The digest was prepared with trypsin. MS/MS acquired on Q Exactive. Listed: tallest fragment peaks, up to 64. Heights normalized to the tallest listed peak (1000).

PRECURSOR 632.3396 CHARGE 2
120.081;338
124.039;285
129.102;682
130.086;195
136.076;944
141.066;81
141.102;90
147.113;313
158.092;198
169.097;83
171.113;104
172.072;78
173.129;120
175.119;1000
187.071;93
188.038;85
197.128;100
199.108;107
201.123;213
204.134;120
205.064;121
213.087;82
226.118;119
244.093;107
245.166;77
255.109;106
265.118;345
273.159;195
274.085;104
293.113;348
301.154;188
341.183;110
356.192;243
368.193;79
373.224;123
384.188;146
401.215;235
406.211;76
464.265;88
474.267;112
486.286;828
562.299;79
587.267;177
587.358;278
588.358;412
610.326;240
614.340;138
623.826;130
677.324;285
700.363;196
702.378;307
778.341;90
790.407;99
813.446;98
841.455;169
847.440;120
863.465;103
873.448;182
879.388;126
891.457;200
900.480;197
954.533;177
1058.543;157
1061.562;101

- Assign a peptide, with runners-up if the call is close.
  YEIRDITPTR
Confidence: confident, 99%
Not ruled out: n/a

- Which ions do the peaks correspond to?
  y1 at 175.119 | Imm-Y at 136.076 | y8++ at 486.286 | b2 at 293.113 | a2 at 265.118 | y6 at 702.378 | b5 at 677.324 | y5 at 587.358 | y3-NH3 at 356.192 | b7 at 891.457 | y1-NH3 at 158.092 | b7-H2O at 873.448 | y8-NH3 at 954.533 | y7-NH3 at 841.455 | p-NH3++ at 623.826 | y3 at 373.224 | y4 at 474.267 | internal TP at 199.108 | internal TP-CO at 171.113 | a7 at 863.465 | b6 at 790.407 | b4 at 562.299

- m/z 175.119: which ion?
  The peak at m/z 175.119 is y1: the last residue (R), charge 1+.

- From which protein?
  SPFH domain/Band 7 family protein (TDE_0705, Q73PU1), residues 156 to 165.

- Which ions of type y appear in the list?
  y1, y3, y4, y5, y6 and y8.

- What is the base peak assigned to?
  At m/z 175.119: y1, corresponding to the last residue (R), charge 1+.